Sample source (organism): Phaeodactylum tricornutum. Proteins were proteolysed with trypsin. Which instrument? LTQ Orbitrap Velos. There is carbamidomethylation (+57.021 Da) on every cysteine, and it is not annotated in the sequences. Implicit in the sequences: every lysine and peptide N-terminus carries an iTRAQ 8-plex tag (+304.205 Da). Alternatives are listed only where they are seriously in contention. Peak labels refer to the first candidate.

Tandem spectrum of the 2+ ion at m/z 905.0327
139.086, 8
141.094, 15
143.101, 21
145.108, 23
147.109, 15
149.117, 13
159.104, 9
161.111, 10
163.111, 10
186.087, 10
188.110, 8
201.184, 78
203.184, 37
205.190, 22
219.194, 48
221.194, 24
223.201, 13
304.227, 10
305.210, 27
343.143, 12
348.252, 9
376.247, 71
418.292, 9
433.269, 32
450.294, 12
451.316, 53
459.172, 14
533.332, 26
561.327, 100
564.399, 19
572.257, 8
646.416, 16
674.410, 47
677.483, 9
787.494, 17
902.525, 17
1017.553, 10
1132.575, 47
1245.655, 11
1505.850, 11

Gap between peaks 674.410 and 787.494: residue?
The peaks are 113.084 apart, matching leucine or isoleucine (L/I) with residue mass 113.084.

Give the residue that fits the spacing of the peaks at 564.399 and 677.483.
Delta = 113.084; match: leucine or isoleucine (L/I) (residue mass 113.084).

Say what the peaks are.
[(451.316, "y(1) +K"), (564.399, "y(2) +L"), (677.483, "y(3) +I"), (376.247, "b(1) +A"), (433.269, "b(2) +G"), (561.327, "b(3) +Q"), (674.410, "b(4) +I"), (787.494, "b(5) +I"), (902.525, "b(6) +D"), (1017.553, "b(7) +D"), (1132.575, "b(8) +D"), (1245.655, "b(9) +I"), (348.252, "a(1)"), (533.332, "a(3)"), (646.416, "a(4)"), (186.087, "internal GQ"), (459.172, "internal IDDD"), (305.210, "cleaved tag")]

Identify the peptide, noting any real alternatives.
- AGQIIDDDILK (secure, 99%)

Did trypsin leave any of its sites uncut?
Zero missed sites.

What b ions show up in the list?
b1, b2, b3, b4, b5, b6, b7, b8 and b9.